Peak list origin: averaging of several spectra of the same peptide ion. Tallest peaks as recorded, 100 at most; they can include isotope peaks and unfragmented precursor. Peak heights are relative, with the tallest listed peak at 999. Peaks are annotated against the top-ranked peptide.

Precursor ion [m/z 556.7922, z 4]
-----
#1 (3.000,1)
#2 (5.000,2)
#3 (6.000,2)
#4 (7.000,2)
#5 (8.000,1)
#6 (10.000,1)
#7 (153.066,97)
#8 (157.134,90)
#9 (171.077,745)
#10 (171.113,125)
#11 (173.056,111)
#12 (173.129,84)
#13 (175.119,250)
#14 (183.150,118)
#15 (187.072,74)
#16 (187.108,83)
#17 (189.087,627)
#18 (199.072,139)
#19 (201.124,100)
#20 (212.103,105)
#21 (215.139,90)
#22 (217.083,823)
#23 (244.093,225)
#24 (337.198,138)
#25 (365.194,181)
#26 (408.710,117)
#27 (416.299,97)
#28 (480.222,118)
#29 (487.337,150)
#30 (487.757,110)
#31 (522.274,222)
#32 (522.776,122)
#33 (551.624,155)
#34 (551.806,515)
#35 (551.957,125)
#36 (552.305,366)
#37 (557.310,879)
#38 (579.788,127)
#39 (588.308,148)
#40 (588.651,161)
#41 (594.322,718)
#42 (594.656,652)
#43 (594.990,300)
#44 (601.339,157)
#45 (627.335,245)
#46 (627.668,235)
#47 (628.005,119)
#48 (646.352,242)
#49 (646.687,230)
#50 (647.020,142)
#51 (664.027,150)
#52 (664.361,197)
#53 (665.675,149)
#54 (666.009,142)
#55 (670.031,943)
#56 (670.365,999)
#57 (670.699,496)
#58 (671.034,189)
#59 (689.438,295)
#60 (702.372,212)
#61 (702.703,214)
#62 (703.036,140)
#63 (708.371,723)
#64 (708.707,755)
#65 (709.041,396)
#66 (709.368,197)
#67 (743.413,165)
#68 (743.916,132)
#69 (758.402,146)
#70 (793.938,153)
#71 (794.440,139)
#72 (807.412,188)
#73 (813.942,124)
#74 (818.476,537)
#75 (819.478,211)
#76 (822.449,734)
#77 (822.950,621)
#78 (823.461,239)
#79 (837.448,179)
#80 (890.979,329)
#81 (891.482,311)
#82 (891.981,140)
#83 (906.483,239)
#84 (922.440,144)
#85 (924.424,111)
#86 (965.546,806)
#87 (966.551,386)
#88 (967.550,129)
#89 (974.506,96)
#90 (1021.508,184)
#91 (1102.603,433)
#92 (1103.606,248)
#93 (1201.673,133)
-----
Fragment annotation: [(187.072, "DA internal"), (189.087, "a2"), (199.072, "b2-H2O"), (217.083, "b2"), (244.093, "DAG internal"), (365.194, "AGVH internal"), (416.299, "y3"), (487.337, "y4"), (551.806, "y9++"), (552.305, "y9++ isotope"), (594.322, "y16+++"), (594.656, "y16+++ isotope"), (594.990, "y16+++ 2nd isotope"), (601.339, "y10++"), (646.352, "y18+++"), (646.687, "y18+++ isotope"), (647.020, "y18+++ 2nd isotope"), (670.031, "y19+++"), (670.365, "y19+++ isotope"), (670.699, "y19+++ 2nd isotope"), (671.034, "y19+++ 3rd isotope"), (689.438, "y6"), (708.371, "y20+++"), (708.707, "y20+++ isotope"), (709.041, "y20+++ 2nd isotope"), (709.368, "y20+++ 3rd isotope"), (743.413, "y13++"), (743.916, "y13++ isotope"), (793.938, "y14++"), (794.440, "y14++ isotope"), (813.942, "y15-NH3++"), (818.476, "y7"), (819.478, "y7 isotope"), (822.449, "y15++"), (822.950, "y15++ isotope"), (823.461, "y15++ 2nd isotope"), (890.979, "y16++"), (891.482, "y16++ isotope"), (891.981, "y16++ 2nd isotope"), (924.424, "b10"), (965.546, "y8"), (966.551, "y8 isotope"), (967.550, "y8 2nd isotope"), (1102.603, "y9"), (1103.606, "y9 isotope"), (1201.673, "y10")]
Leading candidate: TDAGVHGTGQVVHFETTALRK (0.99)
Modified residues: none; Molecular formula: C96H154N30O31; Intensity explained: 69%; Backbone bonds with an ion: 15 of 20; Protein's organism: Escherichia coli

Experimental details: Taxon: Escherichia coli. Acquired with HCD fragmentation.